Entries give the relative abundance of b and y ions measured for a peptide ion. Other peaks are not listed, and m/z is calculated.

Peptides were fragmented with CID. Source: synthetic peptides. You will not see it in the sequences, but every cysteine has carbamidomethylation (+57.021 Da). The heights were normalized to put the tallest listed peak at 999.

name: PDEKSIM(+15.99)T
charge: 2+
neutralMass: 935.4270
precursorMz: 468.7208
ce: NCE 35
peakList:
  213.087: 325  # b2+
  267.101: 232  # y2+
  342.130: 186  # b3+
  380.185: 46  # y3+
  409.192: 999  # b7++
  420.194: 46  # y7++
  557.257: 46  # b5+
  595.312: 139  # y5+
  670.341: 232  # b6+
  724.355: 441  # y6+
  817.376: 116  # b7+
  839.382: 349  # y7+

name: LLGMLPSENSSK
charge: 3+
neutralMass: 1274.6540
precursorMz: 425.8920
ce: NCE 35
peakList:
  227.175: 999  # b2+
  284.197: 33  # b3+
  321.177: 33  # y3+
  374.677: 799  # y7++
  415.237: 200  # b4+
  431.219: 33  # y8++
  435.220: 100  # y4+
  525.250: 266  # y10++
  528.321: 433  # b5+
  564.262: 100  # y5+
  581.792: 100  # y11++
  651.294: 100  # y6+
  712.406: 67  # b7+
  748.347: 100  # y7+

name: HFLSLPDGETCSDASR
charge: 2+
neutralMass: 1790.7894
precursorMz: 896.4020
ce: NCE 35
peakList:
  285.135: 90  # b2+
  333.188: 30  # y3+
  398.219: 60  # b3+
  485.251: 50  # b4+
  535.247: 10  # y5+
  597.738: 20  # y11++
  598.335: 200  # b5+
  695.388: 20  # b6+
  796.325: 50  # y7+
  810.414: 110  # b7+
  827.872: 30  # y15++
  925.368: 10  # y8+
  982.389: 240  # y9+
  996.479: 30  # b9+
  1097.526: 40  # b10+
  1194.469: 999  # y11+
  1307.553: 90  # y12+
  1394.585: 200  # y13+
  1459.616: 40  # b13+
  1507.669: 220  # y14+
  1654.738: 20  # y15+

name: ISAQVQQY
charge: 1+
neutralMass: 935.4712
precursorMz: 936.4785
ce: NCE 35
peakList:
  310.140: 60  # y2+
  400.219: 70  # b4+
  438.198: 220  # y3+
  499.287: 210  # b5+
  537.267: 150  # y4+
  627.346: 490  # b6+
  665.325: 100  # y5+
  736.362: 190  # y6+
  755.405: 999  # b7+
  823.394: 20  # y7+

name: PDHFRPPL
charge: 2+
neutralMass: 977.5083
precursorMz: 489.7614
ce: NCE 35
peakList:
  213.087: 20  # b2+
  229.155: 100  # y2+
  326.207: 160  # y3+
  327.161: 40  # b5++
  350.146: 60  # b3+
  375.688: 30  # b6++
  383.722: 999  # y6++
  424.214: 210  # b7++
  441.235: 150  # y7++
  482.309: 100  # y4+
  497.214: 10  # b4+
  629.377: 220  # y5+
  653.315: 140  # b5+
  750.368: 90  # b6+
  766.436: 110  # y6+
  847.421: 20  # b7+

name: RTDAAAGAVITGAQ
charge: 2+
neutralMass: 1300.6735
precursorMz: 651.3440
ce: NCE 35
peakList:
  218.114: 40  # y2+
  258.156: 30  # b2+
  275.135: 100  # y3+
  357.680: 30  # b8++
  373.183: 30  # b3+
  376.183: 490  # y4+
  407.214: 20  # b9++
  444.220: 60  # b4+
  463.756: 70  # b10++
  489.267: 470  # y5+
  514.280: 110  # b11++
  515.257: 140  # b5+
  542.791: 130  # b12++
  578.309: 480  # b13++
  586.294: 250  # b6+
  588.335: 380  # y6+
  643.316: 370  # b7+
  659.372: 30  # y7+
  714.353: 490  # b8+
  716.394: 150  # y8+
  787.431: 130  # y9+
  813.421: 789  # b9+
  858.468: 50  # y10+
  926.505: 999  # b10+
  929.505: 20  # y11+
  1027.553: 400  # b11+
  1044.532: 30  # y12+
  1084.575: 130  # b12+
  1155.612: 589  # b13+